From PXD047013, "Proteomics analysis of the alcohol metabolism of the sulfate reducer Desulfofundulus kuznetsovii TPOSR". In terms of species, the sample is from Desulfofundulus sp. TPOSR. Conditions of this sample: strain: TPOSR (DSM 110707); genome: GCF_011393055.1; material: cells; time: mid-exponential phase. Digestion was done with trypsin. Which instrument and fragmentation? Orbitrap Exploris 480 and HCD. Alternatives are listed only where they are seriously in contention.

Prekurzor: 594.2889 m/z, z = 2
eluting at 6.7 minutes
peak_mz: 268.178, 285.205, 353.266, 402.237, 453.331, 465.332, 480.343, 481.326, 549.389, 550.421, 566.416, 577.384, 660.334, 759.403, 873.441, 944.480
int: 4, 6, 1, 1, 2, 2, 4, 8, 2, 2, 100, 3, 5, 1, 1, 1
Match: ENANVGNSPSAK (fairly confident, 90%)
Chemical formula: C47H78N16O20; Monoisotopic mass: 1186.5578 Da; Intensity explained: 7%; Bond coverage: 5 of 11; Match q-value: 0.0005; Precursor neutral mass: 1186.563 Da
Identified fragments: 402.237 (y4) | 660.334 (y7) | 759.403 (y8) | 873.441 (y9) | 944.480 (y10)